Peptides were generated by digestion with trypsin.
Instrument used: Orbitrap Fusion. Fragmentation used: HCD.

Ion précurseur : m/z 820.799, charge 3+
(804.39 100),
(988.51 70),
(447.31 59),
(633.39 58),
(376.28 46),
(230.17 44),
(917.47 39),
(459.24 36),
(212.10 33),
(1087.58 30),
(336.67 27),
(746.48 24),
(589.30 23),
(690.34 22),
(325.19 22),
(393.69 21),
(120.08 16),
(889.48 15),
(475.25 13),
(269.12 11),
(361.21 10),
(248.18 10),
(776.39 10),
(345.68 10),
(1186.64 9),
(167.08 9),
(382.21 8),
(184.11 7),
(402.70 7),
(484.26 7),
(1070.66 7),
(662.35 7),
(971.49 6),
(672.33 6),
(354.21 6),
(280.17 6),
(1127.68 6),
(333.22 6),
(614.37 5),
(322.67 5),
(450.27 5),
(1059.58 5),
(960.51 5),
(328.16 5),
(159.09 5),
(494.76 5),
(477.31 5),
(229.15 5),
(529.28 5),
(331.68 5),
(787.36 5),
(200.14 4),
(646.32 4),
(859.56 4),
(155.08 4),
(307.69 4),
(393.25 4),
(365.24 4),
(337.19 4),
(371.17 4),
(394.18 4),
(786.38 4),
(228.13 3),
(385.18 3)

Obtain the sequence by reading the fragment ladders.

Neutral mass 2459.375 Da (precursor m/z 820.799, 3+).

y-ion ladder, read starting at the C-terminus, from H2O plus a proton (19.018):
y1 376.28: +357.26 = K(+229.16)
y2 447.31: +71.03 = A
y3 633.39: +186.08 = W
y4 746.48: +113.09 = L/I
y5 859.56: +113.08 = L/I
y7 1070.66: +211.10 = a gap that fits N + P (order open)
y8 1127.68: +57.02 = G
From the end of the y ladder to the whole peptide (MH+): 1332.70 = a gap, not read here

b fragments, read from the N-terminus, starting with one proton (1.007):
b1 361.21: +360.20 = M with the terminal +229.16
b2 475.25: +114.04 = N
b3 589.30: +114.05 = N
b4 690.34: +101.04 = T
b5 804.39: +114.05 = N
b6 917.47: +113.08 = L/I
b7 988.51: +71.04 = A
b8 1087.58: +99.07 = V
b9 1186.64: +99.06 = V

Across the two ladders, b 1186.64 to the complement of y 1127.68: 147.07 = F

That gives [+229.1629]-MNNTNLAVVFG(211.10 Da)LLWAK[+229.1629]; these steps do not settle the rest. Read L as L or I.

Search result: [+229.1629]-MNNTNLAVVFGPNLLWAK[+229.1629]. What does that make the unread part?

Gap 211.10 -> PN (211.096)
The peptide's calculated mass is 2459.376 Da.

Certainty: 0.99
Assignments: 376.28: y1, 447.31: y2, 633.39: y3, 746.48: y4, 859.56: y5, 1070.66: y7, 1127.68: y8, 361.21: b1, 475.25: b2, 589.30: b3, 690.34: b4, 804.39: b5, 917.47: b6, 988.51: b7, 1087.58: b8, 1186.64: b9, 672.33: b4-H2O, 786.38: b5-H2O, 787.36: b5-NH3, 971.49: b7-NH3, 333.22: a1, 662.35: a4, 776.39: a5, 889.48: a6, 960.51: a7, 1059.58: a8, 155.08: int. GP, 184.11: int. PN-CO, 200.14: int. NL-CO, 212.10: int. PN, 228.13: int. NL, 269.12: int. GPN, 325.19: int. PNL, 382.21: int. GPNL, 120.08: Imm-F, 159.09: Imm-W, 230.17: intact tag